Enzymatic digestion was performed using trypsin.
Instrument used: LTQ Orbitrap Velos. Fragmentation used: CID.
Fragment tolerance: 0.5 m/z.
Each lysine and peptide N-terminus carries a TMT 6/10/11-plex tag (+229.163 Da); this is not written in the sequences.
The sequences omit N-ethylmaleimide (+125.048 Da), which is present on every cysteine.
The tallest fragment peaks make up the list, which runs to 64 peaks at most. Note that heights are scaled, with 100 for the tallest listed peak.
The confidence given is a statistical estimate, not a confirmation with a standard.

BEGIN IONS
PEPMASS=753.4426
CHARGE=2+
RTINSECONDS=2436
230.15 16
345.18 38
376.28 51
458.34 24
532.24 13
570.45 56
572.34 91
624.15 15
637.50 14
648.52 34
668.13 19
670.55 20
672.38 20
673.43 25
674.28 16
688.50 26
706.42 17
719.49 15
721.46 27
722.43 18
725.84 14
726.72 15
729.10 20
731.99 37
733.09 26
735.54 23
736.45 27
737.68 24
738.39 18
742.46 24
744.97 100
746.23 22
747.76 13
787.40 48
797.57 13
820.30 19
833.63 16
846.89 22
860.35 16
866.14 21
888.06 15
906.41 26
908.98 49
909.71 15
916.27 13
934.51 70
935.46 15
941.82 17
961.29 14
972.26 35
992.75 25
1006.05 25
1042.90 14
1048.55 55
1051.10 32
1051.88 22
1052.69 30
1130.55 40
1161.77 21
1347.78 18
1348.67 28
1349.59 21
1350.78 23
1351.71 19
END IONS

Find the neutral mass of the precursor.
1504.871 Da, the result of (m/z minus 1.00728) times 2.

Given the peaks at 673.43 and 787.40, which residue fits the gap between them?
The residue mass of asparagine (N) is 114.04, which matches the gap of 113.97.

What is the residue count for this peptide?
A total of 9 residues.

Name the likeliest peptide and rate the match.
DISQNFPVK
Assignment confidence: very strong, 99%
Next best: none close

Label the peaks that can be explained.
376.28 -> y1, 572.34 -> y3, 719.49 -> y4, 833.63 -> y5, 1048.55 -> y7, 1161.77 -> y8, 345.18 -> b1, 673.43 -> b4, 787.40 -> b5, 934.51 -> b6, 1130.55 -> b8, 458.34 -> b2 or y2-NH3, 935.46 -> b6 iso1

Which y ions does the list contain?
y1, y3, y4, y5, y7 and y8.

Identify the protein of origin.
UDP-glucose:glycoprotein glucosyltransferase 1 (Uggt2, E9Q4X2), residues 325 to 333.